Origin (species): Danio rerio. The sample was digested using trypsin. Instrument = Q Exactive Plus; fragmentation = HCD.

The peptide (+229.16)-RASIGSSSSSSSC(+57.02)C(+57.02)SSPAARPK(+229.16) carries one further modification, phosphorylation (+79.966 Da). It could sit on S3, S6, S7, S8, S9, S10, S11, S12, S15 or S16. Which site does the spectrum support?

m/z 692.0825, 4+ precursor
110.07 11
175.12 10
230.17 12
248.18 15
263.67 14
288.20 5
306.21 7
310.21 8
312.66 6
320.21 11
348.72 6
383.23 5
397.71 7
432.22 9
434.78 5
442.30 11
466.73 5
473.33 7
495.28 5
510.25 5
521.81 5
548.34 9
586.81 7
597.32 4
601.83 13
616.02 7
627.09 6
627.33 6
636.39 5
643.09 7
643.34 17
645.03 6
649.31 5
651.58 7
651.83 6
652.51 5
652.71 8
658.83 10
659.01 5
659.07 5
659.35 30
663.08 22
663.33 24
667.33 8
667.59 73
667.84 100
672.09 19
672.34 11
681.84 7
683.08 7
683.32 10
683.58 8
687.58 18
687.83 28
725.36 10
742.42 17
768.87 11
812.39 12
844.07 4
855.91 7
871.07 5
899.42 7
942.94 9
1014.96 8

The site turns out to be S3: (+229.16)-RAS(+79.97)IGSSSSSSSC(+57.02)C(+57.02)SSPAARPK(+229.16). Compatible with b3++ at 312.66, b5++ at 397.71 and y18++ at 1014.96: S3. Not compatible: S6. The fragment evidence, b5++ at 397.71, y16++ at 942.94 and y18++ at 1014.96, agrees with S3 but not with S7. The modification must be on S3, not on S8, to fit b5++ at 397.71, y16++ at 942.94 and y18++ at 1014.96.

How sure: 0.99
Fragment annotation:
- y2, 473.33
- y6++, 434.78
- y8++, 521.81
- y9++, 601.83
- y10++, 681.84
- y11++, 725.36
- y12++, 768.87
- y13++, 812.39
- y14++, 855.91
- y15++, 899.42
- y16++, 942.94
- y18++, 1014.96
- b3++, 312.66
- b5++, 397.71
- b3-H3PO4++, 263.67
- b4-H3PO4++, 320.21
- b5-H3PO4++, 348.72
- b6-H2O++, 432.22
- precursor-H3PO4++++, 667.59
- precursor-H2O++++, 687.58
- precursor-NH3++++, 687.83
- cleaved tag, 230.17
- precursor-H3PO4++++ isotope, 667.84